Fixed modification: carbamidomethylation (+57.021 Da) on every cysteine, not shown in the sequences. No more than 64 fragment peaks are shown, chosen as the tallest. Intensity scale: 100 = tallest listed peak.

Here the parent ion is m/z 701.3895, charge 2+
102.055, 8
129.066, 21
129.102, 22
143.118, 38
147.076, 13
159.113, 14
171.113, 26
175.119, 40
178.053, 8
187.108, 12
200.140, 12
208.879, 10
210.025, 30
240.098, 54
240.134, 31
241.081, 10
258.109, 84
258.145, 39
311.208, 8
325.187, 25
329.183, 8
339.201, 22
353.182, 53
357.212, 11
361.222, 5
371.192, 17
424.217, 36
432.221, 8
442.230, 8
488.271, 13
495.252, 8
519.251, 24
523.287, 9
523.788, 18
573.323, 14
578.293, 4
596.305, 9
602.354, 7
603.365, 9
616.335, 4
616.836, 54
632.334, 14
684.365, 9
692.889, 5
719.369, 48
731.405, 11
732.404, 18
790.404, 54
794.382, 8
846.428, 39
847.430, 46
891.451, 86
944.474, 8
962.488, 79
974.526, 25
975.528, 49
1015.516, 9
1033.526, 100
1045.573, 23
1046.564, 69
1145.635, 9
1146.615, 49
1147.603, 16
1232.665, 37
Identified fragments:
175.119: y1
361.222: y3
731.405: y6
846.428: y7
974.526: y8
1045.573: y9
523.287: y9^2
616.335: y11^2
171.113: b2
258.145: b3
357.212: b4
240.134: b3-H2O
339.201: b4-H2O
143.118: a2
102.055: E immonium
Candidates:
1) AVSVAKDELQSVR - very high, 99%
Formula: C59H104N18O21; Theoretical neutral mass: 1400.7623 Da; Precursor error: +1.5 ppm; Bonds covered: 8 of 12; From protein: Ribosome-recycling factor (frr, A0A9R0NTW1); Protein positions: 16-28; Protein's organism: Amycolatopsis mediterranei; Residues the ladder does not order: A1-V2, E8-Q10, S11-V12
Probable second peptide in the scan: EQIAATASISAADR/2 at m/z 702.36, with b2 258.109, b3 371.192, y4 432.221, b4 442.230, y5 519.251, y6 632.334, y7 719.369, y8 790.404, y9 891.451, y10 962.488, y11 1033.526, y12 1146.615

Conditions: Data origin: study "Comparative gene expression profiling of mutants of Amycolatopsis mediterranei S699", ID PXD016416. The sample comes from Amycolatopsis mediterranei S699. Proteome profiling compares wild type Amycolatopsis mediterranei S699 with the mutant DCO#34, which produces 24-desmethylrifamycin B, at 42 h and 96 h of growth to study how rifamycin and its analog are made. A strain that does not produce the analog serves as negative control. The sample: material: cells. Digestion: trypsin. Acquisition was done on Q Exactive.